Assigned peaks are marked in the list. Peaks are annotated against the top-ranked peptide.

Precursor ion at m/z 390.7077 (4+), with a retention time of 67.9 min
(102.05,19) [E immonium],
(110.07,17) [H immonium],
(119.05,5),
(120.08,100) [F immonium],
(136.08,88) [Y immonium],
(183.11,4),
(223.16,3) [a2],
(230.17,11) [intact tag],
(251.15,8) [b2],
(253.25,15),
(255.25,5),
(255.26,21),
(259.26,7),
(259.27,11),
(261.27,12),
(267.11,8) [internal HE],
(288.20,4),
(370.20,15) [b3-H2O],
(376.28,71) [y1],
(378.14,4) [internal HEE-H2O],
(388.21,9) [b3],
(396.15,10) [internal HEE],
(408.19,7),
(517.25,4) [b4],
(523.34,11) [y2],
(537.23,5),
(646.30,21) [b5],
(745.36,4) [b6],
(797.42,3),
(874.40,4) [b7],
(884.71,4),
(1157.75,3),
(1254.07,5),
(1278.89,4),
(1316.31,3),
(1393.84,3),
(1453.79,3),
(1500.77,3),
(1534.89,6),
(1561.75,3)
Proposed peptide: HLHEEVEYFK[TMT6plex]
Probability correct: 0.99
Mods: a TMT 6/10/11-plex tag on K10
Calculated mass: 1558.7983 Da
Precursor mass error: +2.2 ppm
Matched intensity: 75%

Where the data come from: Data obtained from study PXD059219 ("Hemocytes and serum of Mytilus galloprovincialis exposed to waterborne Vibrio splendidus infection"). Sample organism: Mytilus galloprovincialis. The digest was prepared with trypsin. The experiment used LTQ Orbitrap Elite as its mass spectrometer.